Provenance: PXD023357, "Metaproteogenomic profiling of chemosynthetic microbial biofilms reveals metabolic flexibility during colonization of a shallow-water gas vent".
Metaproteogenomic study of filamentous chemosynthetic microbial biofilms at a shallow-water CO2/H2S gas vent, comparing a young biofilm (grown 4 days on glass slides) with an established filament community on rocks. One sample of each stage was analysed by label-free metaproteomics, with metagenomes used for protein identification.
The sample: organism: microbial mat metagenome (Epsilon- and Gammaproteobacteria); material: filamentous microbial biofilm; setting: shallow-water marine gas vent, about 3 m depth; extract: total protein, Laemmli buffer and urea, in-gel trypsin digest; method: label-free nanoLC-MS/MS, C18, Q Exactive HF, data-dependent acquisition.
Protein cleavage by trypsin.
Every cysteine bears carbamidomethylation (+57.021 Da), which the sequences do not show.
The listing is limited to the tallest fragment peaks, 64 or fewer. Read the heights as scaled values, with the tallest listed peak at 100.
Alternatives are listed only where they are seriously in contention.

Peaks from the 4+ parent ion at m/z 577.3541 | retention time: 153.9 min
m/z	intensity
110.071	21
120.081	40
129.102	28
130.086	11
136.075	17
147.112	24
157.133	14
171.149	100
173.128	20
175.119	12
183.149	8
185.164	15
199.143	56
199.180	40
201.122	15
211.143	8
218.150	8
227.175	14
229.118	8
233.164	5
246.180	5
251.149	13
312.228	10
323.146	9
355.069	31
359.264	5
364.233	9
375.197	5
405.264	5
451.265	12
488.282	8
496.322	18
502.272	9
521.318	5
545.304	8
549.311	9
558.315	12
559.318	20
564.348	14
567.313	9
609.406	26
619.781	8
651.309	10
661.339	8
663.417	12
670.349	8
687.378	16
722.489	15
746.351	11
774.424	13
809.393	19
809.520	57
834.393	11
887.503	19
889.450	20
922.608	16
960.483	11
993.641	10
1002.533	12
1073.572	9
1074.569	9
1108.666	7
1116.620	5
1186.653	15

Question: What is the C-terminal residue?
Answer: Lysine, symbol K.

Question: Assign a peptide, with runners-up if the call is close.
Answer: VVIIANHPLGALDALSLIHLVK
Estimated probability: 0.99
Alternatives: none in contention

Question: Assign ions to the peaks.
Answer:
y1 147.112
y2 246.180
y3 359.264
y4 496.322
y5 609.406
y6 722.489
y7 809.520
y7^2 405.264
y8 922.608
y9 993.641
y10 1108.666
b2 199.143
b3 312.228
y1-H2O 129.102
y1-NH3 130.086
a2 171.149
int. ANH 323.146
int. LIH 364.233
int. SLIH 451.265
int. PLGALD 567.313
imm H 110.071